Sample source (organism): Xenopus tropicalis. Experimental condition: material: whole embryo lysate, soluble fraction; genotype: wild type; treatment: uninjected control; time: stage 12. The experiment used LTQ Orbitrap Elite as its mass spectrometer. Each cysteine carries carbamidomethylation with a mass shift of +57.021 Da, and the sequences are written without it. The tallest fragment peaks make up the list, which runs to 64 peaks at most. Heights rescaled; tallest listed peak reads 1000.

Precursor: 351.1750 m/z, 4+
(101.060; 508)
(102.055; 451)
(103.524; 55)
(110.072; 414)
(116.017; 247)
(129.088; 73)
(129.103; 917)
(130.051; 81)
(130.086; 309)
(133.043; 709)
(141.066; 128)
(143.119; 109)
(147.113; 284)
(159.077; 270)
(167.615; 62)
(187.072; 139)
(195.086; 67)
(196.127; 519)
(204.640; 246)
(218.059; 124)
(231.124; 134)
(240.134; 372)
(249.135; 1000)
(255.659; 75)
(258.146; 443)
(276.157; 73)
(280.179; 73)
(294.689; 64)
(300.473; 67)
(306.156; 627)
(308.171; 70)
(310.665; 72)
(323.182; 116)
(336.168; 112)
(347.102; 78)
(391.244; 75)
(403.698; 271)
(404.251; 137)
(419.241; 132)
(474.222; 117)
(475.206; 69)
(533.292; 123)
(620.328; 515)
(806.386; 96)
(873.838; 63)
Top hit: KHGLCGESEKEK, 99%
Error: -0.7 ppm
Annotation:
* 147.113 = y1+
* 276.157 = y2+
* 404.251 = y3+
* 533.292 = y4+
* 620.328 = y5+
* 310.665 = y5++
* 806.386 = y7+
* 403.698 = y7++
* 323.182 = b3+
* 129.103 = y1-H2O+
* 130.086 = y1-NH3+
* 258.146 = y2-H2O+
* 475.206 = y8-NH3++
* 249.135 = b2-NH3+
* 306.156 = b3-NH3+
* 419.241 = b4-NH3+
* 159.077 = int. GE-CO
* 187.072 = int. GE
* 195.086 = int. HG
* 218.059 = int. CG
* 308.171 = int. HGL
* 347.102 = int. CGE
* 474.222 = int. ESEK
* 102.055 = imm. E
* 110.072 = imm. H
* 133.043 = imm. C(cam)